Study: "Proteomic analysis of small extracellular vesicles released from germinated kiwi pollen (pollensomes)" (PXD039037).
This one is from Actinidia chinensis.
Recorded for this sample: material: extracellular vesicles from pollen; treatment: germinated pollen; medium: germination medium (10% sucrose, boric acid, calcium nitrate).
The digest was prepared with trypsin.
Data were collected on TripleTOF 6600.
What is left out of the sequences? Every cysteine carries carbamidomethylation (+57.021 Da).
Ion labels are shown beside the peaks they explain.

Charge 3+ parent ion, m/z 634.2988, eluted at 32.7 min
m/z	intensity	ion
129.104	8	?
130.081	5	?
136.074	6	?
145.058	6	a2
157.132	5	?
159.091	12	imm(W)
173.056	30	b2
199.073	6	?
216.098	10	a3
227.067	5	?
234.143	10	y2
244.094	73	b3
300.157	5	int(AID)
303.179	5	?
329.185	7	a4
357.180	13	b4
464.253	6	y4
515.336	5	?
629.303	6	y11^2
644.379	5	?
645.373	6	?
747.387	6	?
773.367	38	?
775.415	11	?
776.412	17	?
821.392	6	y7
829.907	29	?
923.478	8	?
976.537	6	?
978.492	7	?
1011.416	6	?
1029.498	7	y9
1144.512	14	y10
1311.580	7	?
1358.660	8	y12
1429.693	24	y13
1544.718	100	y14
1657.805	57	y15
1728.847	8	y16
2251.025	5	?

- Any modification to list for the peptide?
  No, nothing to report.

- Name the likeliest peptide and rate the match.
  DGAIDATLDHANGWMVSK (confident, 99%)

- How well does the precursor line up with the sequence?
  The m/z calculates to 634.3001, so the error is -2.1 ppm.